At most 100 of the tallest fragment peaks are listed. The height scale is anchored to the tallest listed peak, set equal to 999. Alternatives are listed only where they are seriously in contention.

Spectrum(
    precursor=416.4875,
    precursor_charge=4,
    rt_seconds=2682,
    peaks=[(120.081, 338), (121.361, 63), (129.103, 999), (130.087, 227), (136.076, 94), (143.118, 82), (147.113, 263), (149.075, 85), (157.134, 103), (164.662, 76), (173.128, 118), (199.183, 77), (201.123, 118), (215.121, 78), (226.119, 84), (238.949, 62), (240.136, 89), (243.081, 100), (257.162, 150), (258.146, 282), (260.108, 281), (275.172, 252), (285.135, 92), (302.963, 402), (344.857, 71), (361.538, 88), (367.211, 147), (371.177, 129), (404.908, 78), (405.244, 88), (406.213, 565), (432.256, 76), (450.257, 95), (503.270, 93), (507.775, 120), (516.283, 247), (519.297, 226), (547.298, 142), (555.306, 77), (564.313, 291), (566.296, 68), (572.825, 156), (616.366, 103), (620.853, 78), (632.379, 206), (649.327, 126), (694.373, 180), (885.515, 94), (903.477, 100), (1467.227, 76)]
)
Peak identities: 129.103 [y1-H2O]; 406.213 [y3]; 564.313 [b10-NH3++]; 258.146 [y2-NH3]; 147.113 [y1]; 275.172 [y2]; 516.283 [b9++]; 130.087 [y1-NH3]; 519.297 [y4]; 632.379 [y5]; 572.825 [b10++]; 257.162 [y2-H2O]; 507.775 [b9-NH3++]; 450.257 [b8-NH3++]; 503.270 [b4]; 620.853 [b11-NH3++]
Top candidate: KMDKTAKLDLLMQK
Confidence: very likely
Modifications: none
Formula: C72H131N19O21S2
Measured neutral mass: 1661.921 Da
Residues the ladder does not order: K1-K4, T5-D9

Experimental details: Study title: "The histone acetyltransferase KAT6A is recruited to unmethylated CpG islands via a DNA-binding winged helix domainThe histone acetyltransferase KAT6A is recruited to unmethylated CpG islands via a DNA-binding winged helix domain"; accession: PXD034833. Sample from Homo sapiens. Experimental condition: strain: HEK293; material: cells; extract: FLAG immunoprecipitation. Peptides were produced with trypsin as the protease. The peptide ions were fragmented by HCD; the mass spectrometer was Q Exactive HF.